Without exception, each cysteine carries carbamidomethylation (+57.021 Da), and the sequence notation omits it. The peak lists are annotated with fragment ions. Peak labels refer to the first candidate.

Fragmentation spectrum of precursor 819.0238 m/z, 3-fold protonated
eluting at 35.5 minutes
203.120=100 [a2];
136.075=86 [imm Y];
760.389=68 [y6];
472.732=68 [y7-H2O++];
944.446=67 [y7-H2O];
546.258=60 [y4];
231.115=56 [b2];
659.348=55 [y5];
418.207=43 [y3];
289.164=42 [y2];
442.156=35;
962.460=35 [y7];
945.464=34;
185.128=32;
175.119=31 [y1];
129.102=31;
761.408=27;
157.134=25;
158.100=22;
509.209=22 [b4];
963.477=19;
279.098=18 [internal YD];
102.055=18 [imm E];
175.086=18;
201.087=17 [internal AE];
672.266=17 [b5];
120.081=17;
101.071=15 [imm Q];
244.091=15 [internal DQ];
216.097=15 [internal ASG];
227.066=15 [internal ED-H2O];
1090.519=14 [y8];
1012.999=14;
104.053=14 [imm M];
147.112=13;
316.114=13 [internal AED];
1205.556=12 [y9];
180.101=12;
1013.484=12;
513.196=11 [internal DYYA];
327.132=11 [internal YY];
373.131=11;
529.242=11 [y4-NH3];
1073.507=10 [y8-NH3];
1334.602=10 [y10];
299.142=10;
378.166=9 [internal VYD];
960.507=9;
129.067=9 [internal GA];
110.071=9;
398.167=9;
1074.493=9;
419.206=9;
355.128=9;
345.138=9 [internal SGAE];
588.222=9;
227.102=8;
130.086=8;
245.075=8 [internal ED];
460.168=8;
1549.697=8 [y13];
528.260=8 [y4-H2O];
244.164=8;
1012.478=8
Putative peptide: MVYDYYASGAEDQW[+15.9949]TLQENR, fairly confident
Modifications: oxidation on W14 | Chemical formula: C107H151N27O38S | Precursor mass error: +2.5 ppm | Intensity explained: 70% | Bond coverage: 14 of 19 | Measured neutral mass: 2454.050 Da | Order taken from the database: M1-V2, Y3-D4, Y6-A7, S8-A10

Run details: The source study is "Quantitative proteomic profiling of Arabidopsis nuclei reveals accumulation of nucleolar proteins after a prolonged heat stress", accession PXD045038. Sample organism: Arabidopsis thaliana. Recorded for this sample: strain: Col-0; material: seedling nuclei; time: 15-day-old seedlings; medium: MS medium with 1% sucrose; extract: nuclear protein extract. Proteins were proteolysed with trypsin. Which instrument? Q Exactive Plus.